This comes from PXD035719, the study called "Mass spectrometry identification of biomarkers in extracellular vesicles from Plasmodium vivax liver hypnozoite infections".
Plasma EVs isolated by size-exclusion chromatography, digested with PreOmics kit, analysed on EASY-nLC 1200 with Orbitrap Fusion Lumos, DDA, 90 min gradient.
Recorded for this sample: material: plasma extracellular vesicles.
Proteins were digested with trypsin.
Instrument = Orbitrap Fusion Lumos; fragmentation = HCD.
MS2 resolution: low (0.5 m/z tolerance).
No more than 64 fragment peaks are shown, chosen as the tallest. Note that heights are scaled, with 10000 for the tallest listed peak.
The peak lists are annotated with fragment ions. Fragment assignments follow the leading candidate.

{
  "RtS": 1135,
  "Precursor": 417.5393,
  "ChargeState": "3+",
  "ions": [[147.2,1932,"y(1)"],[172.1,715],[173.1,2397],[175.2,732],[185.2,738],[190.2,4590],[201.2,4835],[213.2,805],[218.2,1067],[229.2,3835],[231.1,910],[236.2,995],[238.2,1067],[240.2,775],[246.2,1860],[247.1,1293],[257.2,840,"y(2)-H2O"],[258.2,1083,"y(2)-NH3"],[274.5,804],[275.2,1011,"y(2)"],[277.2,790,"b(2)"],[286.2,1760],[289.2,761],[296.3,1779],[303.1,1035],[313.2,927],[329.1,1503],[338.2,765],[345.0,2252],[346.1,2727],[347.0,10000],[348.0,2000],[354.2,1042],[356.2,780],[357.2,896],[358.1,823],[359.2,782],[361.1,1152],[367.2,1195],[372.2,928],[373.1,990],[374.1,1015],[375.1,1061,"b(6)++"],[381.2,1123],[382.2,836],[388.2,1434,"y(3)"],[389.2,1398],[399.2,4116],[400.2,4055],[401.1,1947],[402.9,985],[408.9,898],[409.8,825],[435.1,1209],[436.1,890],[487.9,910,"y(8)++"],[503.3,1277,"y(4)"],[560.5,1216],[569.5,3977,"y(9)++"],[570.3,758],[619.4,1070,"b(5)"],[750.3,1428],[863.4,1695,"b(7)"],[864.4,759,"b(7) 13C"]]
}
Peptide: LM[+31.9898]RDAEDLQK (prob. 90%)
Formula: C50H87N15O20S | Monoisotopic mass: 1249.5973 Da | Mass error: -0.9 ppm | Explained intensity: 17% | Observed mass: 1249.596 Da